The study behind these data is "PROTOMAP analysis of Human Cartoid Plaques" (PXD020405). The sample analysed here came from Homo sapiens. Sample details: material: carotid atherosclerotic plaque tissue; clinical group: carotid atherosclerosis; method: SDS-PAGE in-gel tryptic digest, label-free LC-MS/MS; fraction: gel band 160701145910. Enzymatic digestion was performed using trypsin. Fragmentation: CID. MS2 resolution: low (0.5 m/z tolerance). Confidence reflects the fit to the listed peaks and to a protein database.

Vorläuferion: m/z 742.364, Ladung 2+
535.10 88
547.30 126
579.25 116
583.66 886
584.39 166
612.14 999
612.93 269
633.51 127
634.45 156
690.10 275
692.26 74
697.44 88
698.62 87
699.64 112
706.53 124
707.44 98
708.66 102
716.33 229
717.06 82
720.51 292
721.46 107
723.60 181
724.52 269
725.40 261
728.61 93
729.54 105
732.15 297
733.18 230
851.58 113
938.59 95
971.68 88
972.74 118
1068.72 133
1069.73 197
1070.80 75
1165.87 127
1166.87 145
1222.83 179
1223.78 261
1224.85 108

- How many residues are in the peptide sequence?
  Length: 14 residues.

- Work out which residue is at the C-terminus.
  Lysine [K].

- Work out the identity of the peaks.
  633.51,y6
971.68,y9
1068.72,y10
535.10,y10(2+)
1165.87,y11
583.66,y11(2+)
1222.83,y12
612.14,y12(2+)
851.58,b8
938.59,b9
729.54,y7-17
720.51,b7-18

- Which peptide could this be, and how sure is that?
  SC(pam)GPPPQLSNGEVK
Est. probability: 90%

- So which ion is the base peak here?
  Peak m/z 612.14 -> y12(2+): the last 12 residues (GPPPQLSNGEVK), charge 2+.

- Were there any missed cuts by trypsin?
  It has none.

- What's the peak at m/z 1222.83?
  The peak at m/z 1222.83 is the ion y12, which here means the last 12 residues (GPPPQLSNGEVK), charge 1+.

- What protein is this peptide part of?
  Complement factor H-related protein 5 (CFHR5, Q9BXR6), residues 207 to 220.